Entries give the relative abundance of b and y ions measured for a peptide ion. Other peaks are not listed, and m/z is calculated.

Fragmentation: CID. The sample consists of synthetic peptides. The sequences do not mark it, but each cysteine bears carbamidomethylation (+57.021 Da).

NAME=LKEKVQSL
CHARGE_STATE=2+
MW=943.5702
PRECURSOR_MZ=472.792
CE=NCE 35
m/z I assignment
703.398 100 y6+
416.250 51 y7++
242.186 19 b2+
726.451 19 b6+
407.245 15 b7++
219.134 14 y2+
574.356 14 y5+
371.229 10 b3+
598.392 7 b5+
446.261 6 y4+
499.324 6 b4+
831.493 5 y7+
347.193 4 y3+
813.483 3 b7+
363.729 2 b6++
352.203 1 y6++

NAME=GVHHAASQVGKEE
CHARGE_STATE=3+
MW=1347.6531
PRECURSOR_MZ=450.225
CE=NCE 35
m/z I assignment
444.228 100 b9++
394.694 99 b8++
462.219 77 y4+
561.288 67 y5+
573.289 28 b6+
596.789 23 y11++
287.148 21 b6++
601.307 20 b12++
330.664 17 b7++
431.215 14 b4+
788.380 13 b8+
388.693 12 y7++
281.148 10 y5++
660.321 8 b7+
345.177 7 y6++
528.259 6 y10++
536.786 6 b11++
776.378 6 y7+
216.111 5 b4++
405.198 5 y3+
502.252 5 b5+
689.346 5 y6+
277.103 4 y2+
424.211 4 y8++
472.738 4 b10++
148.060 3 y1+
251.630 2 b5++
294.156 2 b3+
157.097 1 b2+

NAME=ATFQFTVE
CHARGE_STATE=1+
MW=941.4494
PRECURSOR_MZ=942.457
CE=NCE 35
m/z I assignment
795.404 100 b7+
696.335 24 b6+
595.287 19 b5+
623.304 14 y5+
495.245 7 y4+
770.372 5 y6+
448.219 2 b4+

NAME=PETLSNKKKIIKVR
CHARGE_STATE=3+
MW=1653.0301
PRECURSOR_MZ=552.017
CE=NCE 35
m/z I assignment
714.475 100 y12++
778.996 32 y13++
607.409 16 y10++
628.450 16 y5+
663.951 16 y11++
770.404 14 b7+
513.801 13 b9++
385.706 12 b7++
515.366 12 y4+
756.545 11 y6+
227.103 7 b2+
378.776 7 y6++
442.824 7 y7++
884.640 6 y7+
402.282 5 y3+
449.753 5 b8++
626.885 5 b11++
328.150 4 b3+
441.234 4 b4+
570.343 4 b10++
740.466 4 b13++
506.871 3 y8++
898.499 3 b8+
175.119 2 y1+
528.266 2 b5+
563.893 2 y9++
258.187 1 y4++
274.187 1 y2+
314.729 1 y5++
690.932 1 b12++

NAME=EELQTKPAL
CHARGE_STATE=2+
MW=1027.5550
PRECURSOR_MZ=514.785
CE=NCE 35
m/z I assignment
529.334 100 y5+
300.192 83 y3+
428.287 72 y4+
657.393 41 y6+
385.742 31 y7++
770.477 28 y7+
500.235 24 b4+
729.378 17 b6+
259.092 14 b2+
329.200 10 y6++
372.177 10 b3+
203.139 7 y2+
413.719 7 b7++
449.237 7 b8++
826.430 7 b7+
450.263 3 y8++
897.468 3 b8+

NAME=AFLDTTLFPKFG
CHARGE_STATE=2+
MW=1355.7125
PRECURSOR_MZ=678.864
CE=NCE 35
m/z I assignment
909.472 100 b8+
448.255 26 y4+
595.324 18 y5+
910.503 15 y8+
762.403 10 b7+
641.348 8 b11++
1025.530 5 y9+
569.811 4 y10++
643.345 4 y11++
708.408 4 y6+
1134.619 4 b10+
1138.614 4 y10+
548.271 3 b5+
649.319 3 b6+
809.456 3 y7+
351.203 2 y3+
447.224 2 b4+
1006.524 2 b9+

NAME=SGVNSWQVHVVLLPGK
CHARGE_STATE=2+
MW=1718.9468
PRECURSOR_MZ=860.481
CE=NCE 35
m/z I assignment
1419.774 100 b13+
1306.690 38 b12+
301.187 36 y3+
1094.538 22 b10+
1193.606 22 b11+
738.920 17 y13++
1089.678 17 y10+
961.619 14 y9+
414.271 12 y4+
626.424 12 y6+
527.355 9 y5+
1275.757 9 y11+
995.469 7 b9+
725.492 6 y7+
1362.789 5 y12+
681.898 4 y12++
788.454 4 y14++
759.342 3 b7+
597.307 2 b11++
631.283 2 b6+
653.849 2 b12++
710.391 2 b13++
1476.832 2 y13+
816.965 1 y15++
1573.849 1 b15+